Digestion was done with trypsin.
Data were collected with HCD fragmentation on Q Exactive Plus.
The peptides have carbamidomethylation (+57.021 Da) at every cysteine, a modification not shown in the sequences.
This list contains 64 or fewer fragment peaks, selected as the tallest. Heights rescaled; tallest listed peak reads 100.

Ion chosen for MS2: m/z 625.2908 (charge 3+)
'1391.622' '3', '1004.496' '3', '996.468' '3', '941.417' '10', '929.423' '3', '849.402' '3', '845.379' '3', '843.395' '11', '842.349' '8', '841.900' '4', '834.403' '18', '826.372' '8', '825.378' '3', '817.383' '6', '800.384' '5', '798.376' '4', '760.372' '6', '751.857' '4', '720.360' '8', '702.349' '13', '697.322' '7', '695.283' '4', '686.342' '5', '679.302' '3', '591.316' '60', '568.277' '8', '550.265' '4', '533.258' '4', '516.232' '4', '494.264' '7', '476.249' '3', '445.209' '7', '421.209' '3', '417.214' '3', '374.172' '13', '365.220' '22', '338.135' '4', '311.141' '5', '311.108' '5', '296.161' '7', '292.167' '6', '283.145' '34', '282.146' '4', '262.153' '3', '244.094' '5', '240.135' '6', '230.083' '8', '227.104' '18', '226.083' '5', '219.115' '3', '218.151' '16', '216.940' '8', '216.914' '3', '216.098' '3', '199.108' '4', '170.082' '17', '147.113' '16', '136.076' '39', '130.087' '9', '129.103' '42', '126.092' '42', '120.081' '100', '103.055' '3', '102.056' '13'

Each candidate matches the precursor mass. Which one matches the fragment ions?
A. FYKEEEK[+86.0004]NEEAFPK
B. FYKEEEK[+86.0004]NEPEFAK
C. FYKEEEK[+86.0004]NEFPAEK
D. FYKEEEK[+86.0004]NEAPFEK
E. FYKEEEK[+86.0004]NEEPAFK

FYKEEEK[+86.0004]NEPEFAK (B). The counts of b and y ions that match are 9 for A, 12 for B, 9 for C, 9 for D and 10 for E.

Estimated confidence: 99%
Assignments:
m/z 102.056: immonium E
m/z 120.081: immonium F
m/z 129.103: y1-H2O
m/z 130.087: y1-NH3
m/z 136.076: immonium Y
m/z 147.113: y1
m/z 199.108: internal EP-CO
m/z 216.098: internal NE-CO
m/z 218.151: y2
m/z 219.115: internal FA
m/z 226.083: internal NE-H2O
m/z 227.104: internal EP
m/z 244.094: internal NE
m/z 283.145: a2
m/z 292.167: internal YK
m/z 296.161: y5^2
m/z 311.141: b2
m/z 365.220: y3
m/z 374.172: internal PEF
m/z 421.209: internal YKE
m/z 445.209: internal PEFA
m/z 476.249: y4-H2O
m/z 494.264: y4
m/z 516.232: internal KEEE
m/z 550.265: b4-H2O
m/z 568.277: b4
m/z 591.316: y5
m/z 697.322: b5
m/z 702.349: y6-H2O
m/z 720.360: y6
m/z 798.376: a6
m/z 817.383: y7-NH3
m/z 826.372: b6
m/z 834.403: y7